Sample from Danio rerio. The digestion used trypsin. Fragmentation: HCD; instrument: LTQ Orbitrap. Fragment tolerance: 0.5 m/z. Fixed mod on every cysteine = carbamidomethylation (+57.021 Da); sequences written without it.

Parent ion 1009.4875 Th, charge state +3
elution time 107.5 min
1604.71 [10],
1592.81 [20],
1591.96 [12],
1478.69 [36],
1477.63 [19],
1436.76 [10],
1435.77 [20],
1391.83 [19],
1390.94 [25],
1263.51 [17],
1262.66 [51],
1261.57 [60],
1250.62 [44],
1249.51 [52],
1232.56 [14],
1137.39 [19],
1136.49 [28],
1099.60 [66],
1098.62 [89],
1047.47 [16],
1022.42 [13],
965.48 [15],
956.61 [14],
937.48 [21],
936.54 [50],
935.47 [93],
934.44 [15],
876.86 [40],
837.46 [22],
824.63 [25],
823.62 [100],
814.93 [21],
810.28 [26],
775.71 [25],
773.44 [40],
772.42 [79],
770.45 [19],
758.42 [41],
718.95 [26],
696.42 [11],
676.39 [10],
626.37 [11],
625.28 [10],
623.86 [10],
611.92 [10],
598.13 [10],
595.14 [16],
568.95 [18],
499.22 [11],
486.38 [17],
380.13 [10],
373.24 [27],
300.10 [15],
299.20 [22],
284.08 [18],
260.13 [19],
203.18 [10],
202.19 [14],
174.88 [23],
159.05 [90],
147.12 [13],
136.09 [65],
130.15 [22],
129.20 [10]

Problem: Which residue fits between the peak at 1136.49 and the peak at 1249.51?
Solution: Delta = 113.02; match: leucine or isoleucine (L/I) (residue mass 113.08).

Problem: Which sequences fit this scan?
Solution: TTYNDKLNADLWNSEYYYGNDIILK
Assignment confidence: confident
Other contenders: none found

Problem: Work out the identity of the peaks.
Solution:
935.47	y8
159.05	imm W
1098.62	y9
772.42	y7
1099.60	y9 M+1
136.09	imm Y
1261.57	y10
1249.51	b11
1262.66	y10 M+1
936.54	y8 M+1
1250.62	b11 M+1
773.44	y7 M+1
1136.49	b10
373.24	y3
775.71	b13 2+
1435.77	b12
260.13	y2
1477.63	y12
1137.39	b10 M+1
568.95	b10 2+
486.38	y4
595.14	b5
1232.56	b11-NH3
147.12	y1
1436.76	b12 M+1
625.28	b11 2+

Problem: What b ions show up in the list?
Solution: b5, b10, b11, b12 and b13.